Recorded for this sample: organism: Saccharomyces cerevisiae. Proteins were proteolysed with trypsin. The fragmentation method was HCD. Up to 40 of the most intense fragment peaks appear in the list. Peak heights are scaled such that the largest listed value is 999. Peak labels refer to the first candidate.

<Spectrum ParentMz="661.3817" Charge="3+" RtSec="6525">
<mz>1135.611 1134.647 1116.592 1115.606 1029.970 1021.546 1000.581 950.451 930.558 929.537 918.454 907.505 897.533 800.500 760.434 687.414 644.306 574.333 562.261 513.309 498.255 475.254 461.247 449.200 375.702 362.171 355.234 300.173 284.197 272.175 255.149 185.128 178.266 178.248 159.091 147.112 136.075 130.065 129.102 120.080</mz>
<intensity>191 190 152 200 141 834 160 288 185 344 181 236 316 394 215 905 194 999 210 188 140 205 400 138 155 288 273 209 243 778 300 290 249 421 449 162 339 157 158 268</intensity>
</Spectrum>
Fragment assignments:
  185.128 b2
  284.197 b3
  355.234 b4
  461.247 y4
  574.333 y5
  687.414 y6
  800.500 y7
  929.537 y8
  1000.581 y9
  1115.606 y10
Top candidate: IAVAVAGLTADAEILINTAR (prob. 99%)
Modifications: none | Molecular formula: C87H152N24O28 | Theoretical neutral mass: 1981.1208 Da | Precursor error: +1.3 ppm | Matched intensity: 35% | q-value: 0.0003 | Precursor neutral mass: 1981.123 Da | Order not shown by the fragments: I1-A2, V5-A10, N17-R20